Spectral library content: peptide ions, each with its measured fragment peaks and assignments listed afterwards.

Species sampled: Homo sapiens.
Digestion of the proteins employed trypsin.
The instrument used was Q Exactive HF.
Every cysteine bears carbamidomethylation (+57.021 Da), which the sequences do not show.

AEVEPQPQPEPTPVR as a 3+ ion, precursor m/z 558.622
MZ: 143.12 height: 0.17
MZ: 147.11 height: 0.13
MZ: 155.08 height: 0.12
MZ: 169.13 height: 0.07
MZ: 171.11 height: 0.06 ion: int(PT-CO)
MZ: 173.09 height: 0.27 ion: a2
MZ: 175.12 height: 0.26 ion: y1
MZ: 185.16 height: 0.25
MZ: 198.12 height: 0.23
MZ: 199.11 height: 0.19 ion: int(PT)
MZ: 201.09 height: 0.44 ion: b2
MZ: 201.12 height: 0.08
MZ: 210.02 height: 0.08
MZ: 210.04 height: 0.09
MZ: 213.09 height: 0.09
MZ: 213.16 height: 0.10
MZ: 216.10 height: 0.19
MZ: 226.12 height: 0.98
MZ: 227.10 height: 0.18 ion: int(EP)
MZ: 229.12 height: 0.12
MZ: 258.15 height: 0.08
MZ: 300.15 height: 0.13 ion: b3
MZ: 337.15 height: 0.12
MZ: 340.20 height: 0.08
MZ: 354.22 height: 0.12
MZ: 371.24 height: 0.14 ion: y3
MZ: 426.20 height: 0.09
MZ: 429.20 height: 0.10 ion: b4
MZ: 494.19 height: 0.09
MZ: 525.32 height: 0.06
MZ: 552.32 height: 0.08
MZ: 569.34 height: 0.71 ion: y5
MZ: 775.33 height: 0.06
MZ: 795.43 height: 1.00 ion: y7
MZ: 797.43 height: 0.08
MZ: 1020.54 height: 0.19 ion: y9
How sure: very strong

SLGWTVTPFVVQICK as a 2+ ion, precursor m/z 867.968
MZ: 143.12 height: 0.14
MZ: 147.11 height: 0.21 ion: y1
MZ: 155.08 height: 0.13
MZ: 159.08 height: 0.14
MZ: 159.09 height: 1.00 ion: immonium W
MZ: 169.10 height: 0.21
MZ: 169.13 height: 0.19
MZ: 171.11 height: 0.14
MZ: 173.09 height: 0.12
MZ: 173.13 height: 0.39 ion: a2
MZ: 175.12 height: 0.33
MZ: 183.15 height: 0.23
MZ: 185.13 height: 0.13
MZ: 185.17 height: 0.14
MZ: 199.07 height: 0.14
MZ: 199.11 height: 0.17
MZ: 200.14 height: 0.14
MZ: 201.09 height: 0.17
MZ: 201.12 height: 0.42 ion: b2
MZ: 204.08 height: 0.12
MZ: 211.14 height: 0.23
MZ: 212.10 height: 0.15
MZ: 213.09 height: 0.14
MZ: 215.14 height: 0.32
MZ: 216.11 height: 0.20
MZ: 217.13 height: 0.18
MZ: 228.14 height: 0.17
MZ: 240.13 height: 0.16 ion: b3-H2O
MZ: 243.13 height: 0.13
MZ: 244.11 height: 0.13
MZ: 245.13 height: 0.14
MZ: 258.11 height: 0.14
MZ: 258.15 height: 0.19 ion: b3
MZ: 261.12 height: 0.13
MZ: 307.14 height: 0.25 ion: y2
MZ: 312.16 height: 0.13
MZ: 328.06 height: 0.17
MZ: 344.20 height: 0.18 ion: int(PFV)
MZ: 416.23 height: 0.12
MZ: 419.07 height: 0.22
MZ: 420.23 height: 0.13 ion: y3
MZ: 486.26 height: 0.16
MZ: 489.22 height: 0.14
MZ: 548.29 height: 0.18 ion: y4
MZ: 571.32 height: 0.17
MZ: 602.30 height: 0.18
MZ: 628.28 height: 0.13
MZ: 647.36 height: 0.19 ion: y5
MZ: 649.33 height: 0.13
MZ: 793.41 height: 0.12
MZ: 831.38 height: 0.19
MZ: 849.45 height: 0.13
MZ: 850.43 height: 0.17
MZ: 860.47 height: 0.18
MZ: 949.49 height: 0.13
MZ: 990.53 height: 0.40 ion: y8
MZ: 1018.55 height: 0.20
MZ: 1046.54 height: 0.20
MZ: 1091.61 height: 0.39 ion: y9
MZ: 1092.55 height: 0.23
MZ: 1134.54 height: 0.14
MZ: 1192.59 height: 0.12
MZ: 1292.68 height: 0.12
MZ: 1320.71 height: 0.12
How sure: very strong

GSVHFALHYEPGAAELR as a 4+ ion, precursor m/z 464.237
MZ: 147.11 height: 0.16
MZ: 155.08 height: 0.19 ion: int(PG)
MZ: 156.11 height: 0.08
MZ: 157.13 height: 0.16
MZ: 158.09 height: 0.14 ion: y1-NH3
MZ: 173.09 height: 0.11 ion: int(AE-CO)
MZ: 175.12 height: 0.54 ion: y1
MZ: 183.15 height: 0.12
MZ: 201.09 height: 0.10 ion: int(AE)
MZ: 201.12 height: 0.14
MZ: 209.09 height: 0.08
MZ: 209.47 height: 0.15
MZ: 210.15 height: 0.15
MZ: 216.10 height: 0.06
MZ: 226.12 height: 0.17 ion: b3-H2O
MZ: 231.10 height: 0.18
MZ: 235.10 height: 0.07
MZ: 244.64 height: 0.07 ion: y4^2+
MZ: 249.16 height: 0.20
MZ: 253.17 height: 0.06
MZ: 255.17 height: 0.06
MZ: 265.12 height: 0.06 ion: int(YE-CO)
MZ: 271.18 height: 0.13 ion: y2-NH3
MZ: 285.13 height: 0.06 ion: int(HF)
MZ: 288.20 height: 1.00 ion: y2
MZ: 293.11 height: 0.08 ion: int(YE)
MZ: 337.21 height: 0.19
MZ: 353.19 height: 0.09 ion: a4
MZ: 354.24 height: 0.08
MZ: 361.03 height: 0.13
MZ: 381.19 height: 0.12 ion: b4
MZ: 382.24 height: 0.21
MZ: 399.24 height: 0.15 ion: y3-H2O
MZ: 411.22 height: 0.18
MZ: 417.25 height: 0.63 ion: y3
MZ: 425.22 height: 0.36 ion: b8^2+
MZ: 431.09 height: 0.08
MZ: 450.21 height: 0.06
MZ: 469.25 height: 0.09 ion: int(HFAL)
MZ: 470.27 height: 0.10 ion: y4-H2O
MZ: 488.29 height: 0.64 ion: y4
MZ: 489.28 height: 0.16
MZ: 492.75 height: 0.07
MZ: 506.75 height: 0.15 ion: b9^2+
MZ: 528.26 height: 0.09 ion: b5
MZ: 548.29 height: 0.06
MZ: 557.27 height: 0.07
MZ: 559.31 height: 0.11 ion: y5
MZ: 562.28 height: 0.07 ion: b10-H2O^2+
MZ: 566.31 height: 0.08
MZ: 571.27 height: 0.49 ion: b10^2+
MZ: 599.29 height: 0.10 ion: b6
MZ: 616.35 height: 0.10 ion: y6
MZ: 619.80 height: 0.06 ion: b11^2+
MZ: 648.32 height: 0.15 ion: b12^2+
MZ: 651.34 height: 0.35
MZ: 712.38 height: 0.17 ion: b7
MZ: 761.36 height: 0.07
MZ: 821.43 height: 0.06
MZ: 849.44 height: 0.19 ion: b8
MZ: 850.43 height: 0.09
MZ: 975.58 height: 0.09
MZ: 976.56 height: 0.06
MZ: 1141.55 height: 0.10 ion: b10
How sure: very strong

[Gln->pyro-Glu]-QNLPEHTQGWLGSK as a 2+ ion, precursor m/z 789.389
MZ: 143.12 height: 0.11
MZ: 147.11 height: 0.50 ion: y1
MZ: 159.09 height: 0.45 ion: immonium W
MZ: 173.13 height: 0.14
MZ: 175.12 height: 0.25
MZ: 199.11 height: 0.30 ion: int(PE-CO)
MZ: 199.18 height: 0.20
MZ: 201.12 height: 0.12
MZ: 216.13 height: 0.20 ion: y2-H2O
MZ: 217.08 height: 0.12
MZ: 223.11 height: 0.10
MZ: 226.08 height: 0.11 ion: b2
MZ: 227.10 height: 0.32 ion: int(PE)
MZ: 230.11 height: 0.10 ion: int(TQ)
MZ: 234.14 height: 0.37 ion: y2
MZ: 244.09 height: 0.11
MZ: 258.15 height: 0.11 ion: int(LGS)
MZ: 273.15 height: 0.13 ion: y3-H2O
MZ: 291.17 height: 1.00 ion: y3
MZ: 301.13 height: 0.18
MZ: 311.17 height: 0.18 ion: a3
MZ: 389.22 height: 0.15
MZ: 404.25 height: 0.38 ion: y4
MZ: 436.21 height: 0.10 ion: b4
MZ: 498.26 height: 0.27 ion: y9-H2O^2+
MZ: 507.26 height: 0.36 ion: y9^2+
MZ: 544.30 height: 0.10
MZ: 553.06 height: 0.10
MZ: 575.29 height: 0.32
MZ: 577.27 height: 0.10
MZ: 602.29 height: 0.10
MZ: 610.28 height: 0.11
MZ: 611.79 height: 0.17 ion: y11-NH3^2+
MZ: 620.31 height: 0.40 ion: y11^2+
MZ: 647.35 height: 0.18 ion: y6
MZ: 674.32 height: 0.16 ion: a6
MZ: 702.33 height: 0.13 ion: b6
MZ: 704.37 height: 0.14
MZ: 724.37 height: 0.16
MZ: 758.37 height: 0.15 ion: y7-NH3
MZ: 770.42 height: 0.10
MZ: 772.40 height: 0.14
MZ: 775.40 height: 0.18 ion: y7
MZ: 780.38 height: 0.15 ion: precursor-H2O^2+
MZ: 803.36 height: 0.12 ion: b7
MZ: 820.37 height: 0.11
MZ: 836.39 height: 0.12
MZ: 876.48 height: 0.43
MZ: 877.46 height: 0.17
MZ: 909.42 height: 0.12
MZ: 913.43 height: 0.15 ion: b8-H2O
MZ: 931.44 height: 0.22 ion: b8
MZ: 988.46 height: 0.41 ion: b9
MZ: 995.50 height: 0.11 ion: y9-H2O
MZ: 1013.51 height: 0.32 ion: y9
MZ: 1075.51 height: 0.11
MZ: 1130.53 height: 0.12
MZ: 1146.53 height: 0.18
MZ: 1174.49 height: 0.21
MZ: 1175.53 height: 0.13
MZ: 1239.59 height: 0.23 ion: y11
MZ: 1240.58 height: 0.14
MZ: 1287.60 height: 0.13 ion: b11
MZ: 1349.61 height: 0.13
How sure: very strong

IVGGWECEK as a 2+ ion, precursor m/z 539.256
MZ: 147.11 height: 0.21 ion: y1
MZ: 156.08 height: 0.05
MZ: 158.09 height: 0.05
MZ: 159.09 height: 0.11 ion: immonium W
MZ: 166.05 height: 0.09
MZ: 173.13 height: 0.45
MZ: 175.12 height: 0.37
MZ: 183.11 height: 0.12
MZ: 185.16 height: 0.59 ion: a2
MZ: 199.18 height: 0.04
MZ: 201.12 height: 0.33
MZ: 209.14 height: 0.05
MZ: 209.68 height: 0.09
MZ: 213.16 height: 0.08 ion: b2
MZ: 227.17 height: 0.04
MZ: 229.12 height: 0.26
MZ: 244.17 height: 0.09
MZ: 249.10 height: 0.05
MZ: 252.14 height: 0.21
MZ: 258.15 height: 0.04 ion: y2-H2O
MZ: 270.15 height: 0.04
MZ: 290.08 height: 0.05
MZ: 290.15 height: 0.74
MZ: 291.14 height: 0.10
MZ: 292.16 height: 0.04
MZ: 296.09 height: 0.06
MZ: 296.12 height: 1.00
MZ: 298.14 height: 0.19
MZ: 299.14 height: 0.05
MZ: 301.13 height: 0.08 ion: int(GGW)
MZ: 310.18 height: 0.36
MZ: 316.15 height: 0.10
MZ: 383.23 height: 0.05
MZ: 388.15 height: 0.04
MZ: 402.17 height: 0.04
MZ: 405.17 height: 0.15
MZ: 425.21 height: 0.05
MZ: 426.20 height: 0.04
MZ: 430.18 height: 0.05
MZ: 436.19 height: 0.19 ion: y3
MZ: 462.24 height: 0.04
MZ: 478.24 height: 0.08
MZ: 495.30 height: 0.07
MZ: 533.23 height: 0.05
MZ: 534.22 height: 0.14
MZ: 535.22 height: 0.04
MZ: 565.22 height: 0.08 ion: y4
MZ: 577.27 height: 0.04
MZ: 593.27 height: 0.05
MZ: 647.30 height: 0.22
MZ: 714.35 height: 0.04
MZ: 760.40 height: 0.05
MZ: 761.39 height: 0.05
MZ: 808.33 height: 0.07 ion: y6
MZ: 809.44 height: 0.05
MZ: 810.45 height: 0.05
MZ: 811.44 height: 0.10
MZ: 847.44 height: 0.21
MZ: 848.42 height: 0.19
MZ: 865.35 height: 0.48 ion: y7
MZ: 944.43 height: 0.05
MZ: 962.45 height: 0.15
MZ: 963.46 height: 0.19
MZ: 964.42 height: 0.15 ion: y8
How sure: very strong